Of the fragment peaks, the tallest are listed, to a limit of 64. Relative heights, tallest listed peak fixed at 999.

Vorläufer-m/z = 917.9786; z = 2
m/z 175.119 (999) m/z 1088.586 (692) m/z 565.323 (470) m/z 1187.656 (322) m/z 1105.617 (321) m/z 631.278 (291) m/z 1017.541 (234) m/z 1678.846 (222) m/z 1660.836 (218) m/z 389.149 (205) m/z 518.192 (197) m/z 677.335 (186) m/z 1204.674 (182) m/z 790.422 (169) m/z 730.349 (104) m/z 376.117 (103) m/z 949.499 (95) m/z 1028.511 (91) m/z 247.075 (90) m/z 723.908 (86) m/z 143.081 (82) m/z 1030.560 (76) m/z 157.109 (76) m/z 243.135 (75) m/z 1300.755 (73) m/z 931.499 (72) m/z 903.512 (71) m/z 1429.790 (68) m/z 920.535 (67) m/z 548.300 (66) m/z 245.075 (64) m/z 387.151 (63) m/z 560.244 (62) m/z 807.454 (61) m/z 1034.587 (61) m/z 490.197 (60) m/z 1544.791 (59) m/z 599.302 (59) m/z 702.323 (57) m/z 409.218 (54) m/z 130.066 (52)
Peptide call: AAMDELVANLIEAYRR (99%)
Modifications: none
Precursor mass error: +1.1 ppm
Matched intensity: 88%
Order not shown by the fragments: M3-D4, I11-E12, A13-R15
Labelled peaks: {"175.119": "y1+", "1088.586": "y9-NH3+", "565.323": "y4+", "1187.656": "y10-NH3+", "1105.617": "y9+", "631.278": "b6+", "1017.541": "y8-NH3+", "1660.836": "b15+", "389.149": "b4+", "518.192": "b5+", "677.335": "y5-NH3+", "1204.674": "y10+", "790.422": "y6-NH3+", "730.349": "b7+", "376.117": "MDE internal", "1028.511": "b10+", "247.075": "MD internal", "723.908": "y12++", "143.081": "b2+", "157.109": "y1-H2O+", "243.135": "EL internal", "1300.755": "y11-NH3+", "903.512": "y7-NH3+", "1429.790": "y12-NH3+", "920.535": "y7+", "548.300": "y4-NH3+", "245.075": "DE internal", "807.454": "y6+", "1034.587": "y8+", "490.197": "a5+", "1544.791": "y13-NH3+"}

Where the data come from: Sample organism: Microbacterium sp. The sample: strain: HG3. The proteins were cleaved with trypsin. Which instrument? Q Exactive HF.